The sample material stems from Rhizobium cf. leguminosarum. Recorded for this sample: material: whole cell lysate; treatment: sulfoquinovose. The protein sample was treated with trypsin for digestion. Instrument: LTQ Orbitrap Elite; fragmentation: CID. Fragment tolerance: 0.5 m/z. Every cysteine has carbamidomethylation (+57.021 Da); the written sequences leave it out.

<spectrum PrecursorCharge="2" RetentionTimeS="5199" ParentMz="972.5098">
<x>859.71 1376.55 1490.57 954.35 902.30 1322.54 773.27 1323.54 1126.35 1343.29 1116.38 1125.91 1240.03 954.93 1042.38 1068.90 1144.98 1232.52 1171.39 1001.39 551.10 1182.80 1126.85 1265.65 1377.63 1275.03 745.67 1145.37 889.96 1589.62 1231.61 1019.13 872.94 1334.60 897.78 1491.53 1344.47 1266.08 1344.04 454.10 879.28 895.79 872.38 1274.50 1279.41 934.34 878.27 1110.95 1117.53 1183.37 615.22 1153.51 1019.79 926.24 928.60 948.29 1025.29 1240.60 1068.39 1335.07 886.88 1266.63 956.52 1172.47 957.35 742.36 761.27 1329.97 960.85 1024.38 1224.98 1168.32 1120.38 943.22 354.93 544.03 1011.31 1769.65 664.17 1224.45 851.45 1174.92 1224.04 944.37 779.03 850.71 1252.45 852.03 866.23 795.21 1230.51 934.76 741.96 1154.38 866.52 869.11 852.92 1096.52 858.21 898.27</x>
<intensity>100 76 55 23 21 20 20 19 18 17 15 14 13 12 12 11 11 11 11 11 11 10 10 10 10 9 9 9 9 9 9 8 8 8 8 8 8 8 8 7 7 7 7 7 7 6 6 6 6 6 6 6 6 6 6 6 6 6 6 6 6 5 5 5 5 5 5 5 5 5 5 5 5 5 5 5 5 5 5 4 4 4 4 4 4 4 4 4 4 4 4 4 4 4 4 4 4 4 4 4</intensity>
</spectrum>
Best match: GALLVNPYDVEGTANALAR [50%]; alternatively GALLVNPYDVEGTANAIAR [50%]
These differ only by I and L, which have the same mass.
Precursor neutral mass: 1943.005 Da
Labelled peaks (best match): b5 454.10 | y5 544.03 | b6-NH3 551.10 | y6 615.22 | y14++ 745.67 | y8 773.27 | y15++ 795.21 | y9 902.30 | b9-NH3 926.24 | y10 1001.39 | b10-H2O 1024.38 | b10-NH3 1025.29 | b10 1042.38 | y11 1116.38 | y11 13C 1117.53 | b11-H2O 1153.51 | b11 1171.39 | b11 13C 1172.47 | y12 1279.41 | y13 1376.55 | y13 13C 1377.63 | y14 1490.57 | y14 13C 1491.53 | y15 1589.62 | b18 1769.65